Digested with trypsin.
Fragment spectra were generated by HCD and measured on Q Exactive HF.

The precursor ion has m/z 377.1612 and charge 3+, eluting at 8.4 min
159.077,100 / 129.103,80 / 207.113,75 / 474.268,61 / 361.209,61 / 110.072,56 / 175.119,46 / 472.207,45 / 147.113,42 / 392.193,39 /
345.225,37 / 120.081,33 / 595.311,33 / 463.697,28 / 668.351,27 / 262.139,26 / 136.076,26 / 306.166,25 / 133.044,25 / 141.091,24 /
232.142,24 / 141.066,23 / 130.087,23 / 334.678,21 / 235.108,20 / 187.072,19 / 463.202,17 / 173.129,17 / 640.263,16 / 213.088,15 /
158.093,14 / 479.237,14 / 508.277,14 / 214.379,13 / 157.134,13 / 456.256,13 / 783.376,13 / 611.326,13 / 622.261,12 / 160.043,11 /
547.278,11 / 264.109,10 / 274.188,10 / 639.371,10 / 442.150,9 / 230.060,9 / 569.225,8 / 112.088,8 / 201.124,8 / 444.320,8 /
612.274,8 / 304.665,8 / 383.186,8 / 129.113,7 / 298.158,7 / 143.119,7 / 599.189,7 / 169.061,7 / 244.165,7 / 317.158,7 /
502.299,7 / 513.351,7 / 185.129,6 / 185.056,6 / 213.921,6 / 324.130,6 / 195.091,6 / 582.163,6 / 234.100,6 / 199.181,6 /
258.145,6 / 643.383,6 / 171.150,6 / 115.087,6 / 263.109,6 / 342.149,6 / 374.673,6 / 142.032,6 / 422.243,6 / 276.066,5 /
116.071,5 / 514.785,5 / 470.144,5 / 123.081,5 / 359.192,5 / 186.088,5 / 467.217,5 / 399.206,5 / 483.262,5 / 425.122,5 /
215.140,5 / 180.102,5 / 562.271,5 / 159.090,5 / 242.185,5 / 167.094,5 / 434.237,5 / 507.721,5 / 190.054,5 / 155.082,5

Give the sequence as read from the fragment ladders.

The precursor ion at m/z 377.1612 carries charge 3+, so its neutral mass is 1128.462 Da.

The y ions, taken from the C-terminus, build up from water plus a proton (19.018):
y1 175.119: +156.101 = R
y2 232.142: +57.023 = G
y3 345.225: +113.083 = L/I
y4 474.268: +129.043 = E
y5 611.326: +137.058 = H
y6 668.351: +57.025 = G
y7 783.376: +115.025 = D
Between the last y ion and the whole peptide (MH+): 346.09 = a gap, perhaps C(+57.02) + W

From these steps alone: [gap 346.09]DGHELGR. Leu and Ile weigh the same, so both are written L.

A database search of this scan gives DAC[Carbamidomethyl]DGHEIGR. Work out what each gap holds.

346.09: DAC[Carbamidomethyl], 346.095 by calculation
Peptide mass: 1128.462 Da (calculated).

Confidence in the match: 99%
Identified fragments:
110.072  immonium H
112.088  immonium R-NH3
129.113  immonium R
133.044  immonium C(cam)
158.093  y1-NH3+
159.077  a2+
169.061  b2-H2O+
175.119  y1+
187.072  b2+
232.142  y2+
306.166  y5++
324.130  internal GHE
334.678  y6++
345.225  y3+
383.186  y7-H2O++
392.193  y7++
456.256  y4-H2O+
463.202  y8-H2O++
463.697  y8-NH3++
470.144  internal C[Carbamidomethyl]DGH
472.207  y8++
474.268  y4+
507.721  y9++
611.326  y5+
668.351  y6+
783.376  y7+